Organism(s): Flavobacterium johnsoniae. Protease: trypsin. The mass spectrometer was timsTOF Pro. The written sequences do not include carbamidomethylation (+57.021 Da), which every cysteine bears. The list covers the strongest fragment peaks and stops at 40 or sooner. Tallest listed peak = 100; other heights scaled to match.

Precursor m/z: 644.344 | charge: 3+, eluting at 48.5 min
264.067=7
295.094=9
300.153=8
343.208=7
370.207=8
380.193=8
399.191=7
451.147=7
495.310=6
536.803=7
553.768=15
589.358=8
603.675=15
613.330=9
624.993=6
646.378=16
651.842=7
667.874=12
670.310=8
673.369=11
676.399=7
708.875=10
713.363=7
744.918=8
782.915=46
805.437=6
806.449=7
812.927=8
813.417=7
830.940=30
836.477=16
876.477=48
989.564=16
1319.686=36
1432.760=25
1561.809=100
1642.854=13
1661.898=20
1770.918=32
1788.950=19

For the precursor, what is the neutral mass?
Subtract 1.00728 from the m/z and multiply the result by 3: 1930.010 Da.

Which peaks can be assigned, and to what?
589.358	y5
676.399	y6 +S
805.437	y7 +E
876.477	y8 +A
989.564	y9 +L
1319.686	y12 +DNT
1432.760	y13 +L
1561.809	y14 +E
830.940	y15(2+) +V
1788.950	y16 +Q
370.207	b4
536.803	y10-H2O(2+)
1642.854	y15-H2O
1770.918	y16-H2O

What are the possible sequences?
- AAQVELDNTLAESNKLSK	99%

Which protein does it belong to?
Serine--tRNA ligase (BKM63_05410, A0A1J7CL52), residues 41 to 58 (not unique: other genes encoding it, 1).